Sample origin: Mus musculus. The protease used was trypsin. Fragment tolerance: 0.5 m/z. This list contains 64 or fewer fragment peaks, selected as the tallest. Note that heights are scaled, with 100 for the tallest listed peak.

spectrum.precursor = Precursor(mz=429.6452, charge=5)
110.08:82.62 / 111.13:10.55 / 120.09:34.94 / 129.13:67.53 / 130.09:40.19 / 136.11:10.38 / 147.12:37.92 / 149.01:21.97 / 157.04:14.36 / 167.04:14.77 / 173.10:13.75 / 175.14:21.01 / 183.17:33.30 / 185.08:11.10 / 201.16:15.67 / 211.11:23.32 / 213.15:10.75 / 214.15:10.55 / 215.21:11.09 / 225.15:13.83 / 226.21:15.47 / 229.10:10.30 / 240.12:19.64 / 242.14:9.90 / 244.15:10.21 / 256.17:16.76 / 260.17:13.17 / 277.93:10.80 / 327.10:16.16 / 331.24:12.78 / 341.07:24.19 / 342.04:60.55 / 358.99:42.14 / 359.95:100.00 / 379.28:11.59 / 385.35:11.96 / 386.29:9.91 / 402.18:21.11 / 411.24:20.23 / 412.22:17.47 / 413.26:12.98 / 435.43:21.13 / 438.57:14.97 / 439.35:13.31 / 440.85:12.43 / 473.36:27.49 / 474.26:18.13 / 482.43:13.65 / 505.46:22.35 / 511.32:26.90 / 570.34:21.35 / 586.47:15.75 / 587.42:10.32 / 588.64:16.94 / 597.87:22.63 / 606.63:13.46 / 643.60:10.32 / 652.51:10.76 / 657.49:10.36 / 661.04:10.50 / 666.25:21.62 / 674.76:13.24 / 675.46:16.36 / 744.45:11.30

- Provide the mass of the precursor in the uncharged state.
  It comes to 2143.190 Da, via (m/z − 1.00728) × 5.

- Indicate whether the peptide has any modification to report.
  Negative.

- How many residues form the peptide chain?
  Residue count: 19.

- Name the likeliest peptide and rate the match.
  KEKPQQHSFTHPLLAAALK (confident, 99%)

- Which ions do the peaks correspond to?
  m/z 110.08: Imm-H
m/z 129.13: y1-H2O
m/z 147.12: y1
m/z 120.09: Imm-F
m/z 473.36: y5
m/z 402.18: y4
m/z 240.12: b2-H2O
m/z 586.47: y6
m/z 482.43: b8++
m/z 606.63: b10++
m/z 674.76: b11++
m/z 260.17: y2
m/z 331.24: y3
m/z 242.14: b4++ or y2-H2O

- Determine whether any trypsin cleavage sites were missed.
  Missed after K1; count 1.

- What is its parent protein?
  Transducin beta-like protein 2 (Tbl2, Q9R099), residues 65 to 83.